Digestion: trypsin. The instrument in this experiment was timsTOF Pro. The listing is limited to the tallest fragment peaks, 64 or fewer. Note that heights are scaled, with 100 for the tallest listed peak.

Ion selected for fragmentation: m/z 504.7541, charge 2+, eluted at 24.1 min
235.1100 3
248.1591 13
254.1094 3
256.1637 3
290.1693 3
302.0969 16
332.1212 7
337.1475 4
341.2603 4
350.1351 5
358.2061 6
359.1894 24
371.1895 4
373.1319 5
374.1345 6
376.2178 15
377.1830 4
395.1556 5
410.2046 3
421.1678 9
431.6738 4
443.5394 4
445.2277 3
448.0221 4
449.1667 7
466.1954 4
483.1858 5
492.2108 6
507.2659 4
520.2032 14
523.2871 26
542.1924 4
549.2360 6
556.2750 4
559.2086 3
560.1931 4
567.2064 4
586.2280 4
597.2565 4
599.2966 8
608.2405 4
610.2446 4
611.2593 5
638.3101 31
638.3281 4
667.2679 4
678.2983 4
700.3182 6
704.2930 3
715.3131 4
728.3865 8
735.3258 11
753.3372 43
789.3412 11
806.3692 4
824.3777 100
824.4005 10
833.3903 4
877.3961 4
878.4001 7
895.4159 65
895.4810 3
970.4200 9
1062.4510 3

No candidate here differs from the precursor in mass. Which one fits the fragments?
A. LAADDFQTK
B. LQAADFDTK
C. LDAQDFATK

It is A, LAADDFQTK.

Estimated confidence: 99%
Peak identities: y2 248.1591; b3 256.1637; int. ADD 302.0969; y3-H2O 358.2061; y3-NH3 359.1894; b4 371.1895; int. AADD 373.1319; y3 376.2178; int. FQT 377.1830; int. ADDF 449.1667; y4 523.2871; y5 638.3101; y6-H2O 735.3258; y6 753.3372; y7-H2O 806.3692; y7 824.3777; y8-H2O 877.3961; y8 895.4159